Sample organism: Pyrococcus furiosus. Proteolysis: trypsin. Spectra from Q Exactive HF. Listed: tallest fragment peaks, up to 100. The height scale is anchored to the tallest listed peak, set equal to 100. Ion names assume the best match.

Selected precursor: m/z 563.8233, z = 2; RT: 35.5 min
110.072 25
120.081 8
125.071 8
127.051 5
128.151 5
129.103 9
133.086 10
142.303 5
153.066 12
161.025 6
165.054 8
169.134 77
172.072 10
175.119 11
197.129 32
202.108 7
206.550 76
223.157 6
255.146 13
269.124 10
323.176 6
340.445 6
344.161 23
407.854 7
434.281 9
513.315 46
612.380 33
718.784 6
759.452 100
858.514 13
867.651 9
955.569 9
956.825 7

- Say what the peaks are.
  120.081: imm. F, 169.134: PV-CO internal, 172.072: b2, 175.119: y1, 197.129: PV internal, 255.146: y2-NH3, 269.124: b3, 513.315: y5, 612.380: y6, 759.452: y7, 858.514: y8, 955.569: y9

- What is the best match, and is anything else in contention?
  GNPVFVGALPR (very high)

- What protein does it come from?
  Sulfhydrogenase 2 subunit alpha (shyA, E7FHC4), residues 248 to 258.

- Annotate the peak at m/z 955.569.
  The signal at m/z 955.569 corresponds to y9, namely the last 9 residues (PVFVGALPR), charge 1+.